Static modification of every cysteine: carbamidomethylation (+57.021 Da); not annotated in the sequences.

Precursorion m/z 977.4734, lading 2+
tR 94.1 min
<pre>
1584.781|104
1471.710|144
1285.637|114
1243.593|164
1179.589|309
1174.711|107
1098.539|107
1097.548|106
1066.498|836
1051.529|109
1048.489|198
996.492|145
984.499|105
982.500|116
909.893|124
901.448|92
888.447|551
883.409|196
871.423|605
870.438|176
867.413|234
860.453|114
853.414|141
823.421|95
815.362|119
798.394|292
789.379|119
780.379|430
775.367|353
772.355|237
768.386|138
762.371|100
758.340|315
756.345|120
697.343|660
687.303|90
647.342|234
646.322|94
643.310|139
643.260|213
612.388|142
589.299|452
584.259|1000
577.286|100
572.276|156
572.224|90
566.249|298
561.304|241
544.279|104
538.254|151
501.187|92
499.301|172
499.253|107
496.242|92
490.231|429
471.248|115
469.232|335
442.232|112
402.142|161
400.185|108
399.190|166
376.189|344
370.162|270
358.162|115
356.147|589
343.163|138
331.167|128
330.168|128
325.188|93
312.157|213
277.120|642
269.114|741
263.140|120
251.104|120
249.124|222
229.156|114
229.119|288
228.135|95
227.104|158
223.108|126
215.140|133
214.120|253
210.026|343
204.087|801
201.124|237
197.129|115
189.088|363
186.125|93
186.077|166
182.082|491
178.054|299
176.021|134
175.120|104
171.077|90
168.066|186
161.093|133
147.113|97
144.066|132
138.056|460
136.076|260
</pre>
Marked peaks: {"y1 +Y": 182.082, "y2 +S": 269.114, "y3 +T": 370.162, "y9": 1066.498, "y10 +L": 1179.589, "b2 +FE": 277.120, "b3 +V": 376.189, "b4 +N": 490.231, "b5 +V": 589.299, "b6 +G": 646.322, "b7 +E": 775.367, "b8 +L": 888.447, "b11 +PEE": 1243.593, "b13 +ID": 1471.710, "b14 +L": 1584.781, "y2-H2O": 251.104, "y9-H2O": 1048.489, "b5-NH3": 572.276, "b7-NH3": 758.340, "b8-H2O": 870.438, "b8-NH3": 871.423, "a2": 249.124, "a5": 561.304, "a8": 860.453, "internal DLT-H2O": 312.157, "internal DLT": 330.168, "internal EVN": 343.163, "internal PEE": 356.147, "internal EID": 358.162, "internal NVGE": 400.185, "internal EVNV": 442.232, "internal ELPE": 469.232, "internal EIDL": 471.248, "internal PEEID": 584.259, "internal PEEIDL": 697.343, "imm. Y": 136.076}
Suggested sequence: FEVNVGELPEEIDLTSY (99%)
Modifications: none | Formula: C88H132N18O32 | Error: +3.4 ppm | Intensity explained: 52% | Bonds covered: 12 of 16 | Observed mass: 1952.932 Da | Residues the ladder does not order: F1-E2, P9-E11, I12-D13

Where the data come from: The protease used was trypsin. Run on Q Exactive, fragmented with HCD.